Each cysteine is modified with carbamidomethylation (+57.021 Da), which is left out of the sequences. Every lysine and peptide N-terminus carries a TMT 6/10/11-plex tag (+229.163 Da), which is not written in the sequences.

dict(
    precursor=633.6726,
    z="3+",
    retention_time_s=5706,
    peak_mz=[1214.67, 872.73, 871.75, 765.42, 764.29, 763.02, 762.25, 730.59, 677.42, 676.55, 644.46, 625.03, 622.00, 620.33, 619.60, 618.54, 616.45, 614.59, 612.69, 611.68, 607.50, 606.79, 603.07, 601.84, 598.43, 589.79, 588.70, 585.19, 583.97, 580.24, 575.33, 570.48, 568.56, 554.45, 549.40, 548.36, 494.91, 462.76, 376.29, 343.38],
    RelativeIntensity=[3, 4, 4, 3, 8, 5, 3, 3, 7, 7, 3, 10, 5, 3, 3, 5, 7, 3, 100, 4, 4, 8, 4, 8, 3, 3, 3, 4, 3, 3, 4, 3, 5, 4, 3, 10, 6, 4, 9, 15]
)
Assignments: 343.38 -> b4++, 548.36 -> y3+, 376.29 -> y1+, 764.29 -> y5+, 676.55 -> b10++, 494.91 -> b7++, 568.56 -> b8++, 570.48 -> b3+, 549.40 -> y3+ M+1, 1214.67 -> y9+, 765.42 -> y5+ M+1
Hits:
1. RAIDGVM[Oxidation]FSEGDK	very high
Mods: oxidation on M7 | Molecular formula: C76[13C]8H137N19[15N]2O26S | Theoretical neutral mass: 1897.9973 Da | Matched intensity: 24% | Cleavages seen: 6 of 12 | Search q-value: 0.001 | Neutral mass: 1897.996 Da | Stretches of unproven order: R1-I3, G5-M7, S9-E10, G11-D12

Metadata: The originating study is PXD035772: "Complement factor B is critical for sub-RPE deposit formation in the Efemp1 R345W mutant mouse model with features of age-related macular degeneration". Origin (species): Mus musculus. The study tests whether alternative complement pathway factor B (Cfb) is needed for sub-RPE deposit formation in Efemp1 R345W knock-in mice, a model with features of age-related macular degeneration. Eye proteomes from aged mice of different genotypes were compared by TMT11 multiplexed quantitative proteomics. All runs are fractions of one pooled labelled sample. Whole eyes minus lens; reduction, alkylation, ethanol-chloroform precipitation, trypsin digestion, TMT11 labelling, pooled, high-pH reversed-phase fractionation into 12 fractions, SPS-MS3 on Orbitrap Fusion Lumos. The peptides result from digestion with trypsin. Acquired on Orbitrap Fusion Lumos with CID. Low-resolution MS/MS; allow 0.5 m/z on fragment masses.